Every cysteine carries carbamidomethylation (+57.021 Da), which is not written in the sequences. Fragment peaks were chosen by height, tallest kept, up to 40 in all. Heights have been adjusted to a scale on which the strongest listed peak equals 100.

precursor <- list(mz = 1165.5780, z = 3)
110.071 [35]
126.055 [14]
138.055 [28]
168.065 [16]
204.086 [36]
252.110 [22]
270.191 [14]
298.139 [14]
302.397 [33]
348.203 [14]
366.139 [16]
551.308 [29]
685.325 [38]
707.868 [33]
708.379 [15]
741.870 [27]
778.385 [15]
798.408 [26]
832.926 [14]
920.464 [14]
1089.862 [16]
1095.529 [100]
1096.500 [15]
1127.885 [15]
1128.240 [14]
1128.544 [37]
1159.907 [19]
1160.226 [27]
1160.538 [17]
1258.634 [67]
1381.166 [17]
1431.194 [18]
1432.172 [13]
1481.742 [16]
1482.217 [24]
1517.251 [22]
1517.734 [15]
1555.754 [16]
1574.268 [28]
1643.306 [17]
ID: LPHNATTGYEELLSEAGPAEPTDSSGALQGGLRR
Probability correct: 55%
Observed mass: 3493.712 Da
Matched peaks: 551.308 is y11++; 707.868 is y14++; 920.464 is y19++; 1431.194 is y28++; 1481.742 is y29++; 1517.251 is y30++; 1574.268 is y31++; 1095.529 is y32+++; 1127.885 is y33+++; 348.203 is b3; 1517.734 is b31-NH3++; 1159.907 is precursor-NH3+++; 298.139 is int. PAE; 110.071 is immonium H; 708.379 is y14++ isotope; 1160.226 is precursor-NH3+++ isotope

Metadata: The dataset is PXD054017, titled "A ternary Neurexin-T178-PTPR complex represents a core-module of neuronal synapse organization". Species in the dataset: Mus musculus and Rattus norvegicus. The sample: material: brain membrane fraction; treatment: none (input membranes); method: Q Exactive HF-X, HCD top25. The proteins underwent trypsin digestion. Note that fragmentation was by HCD.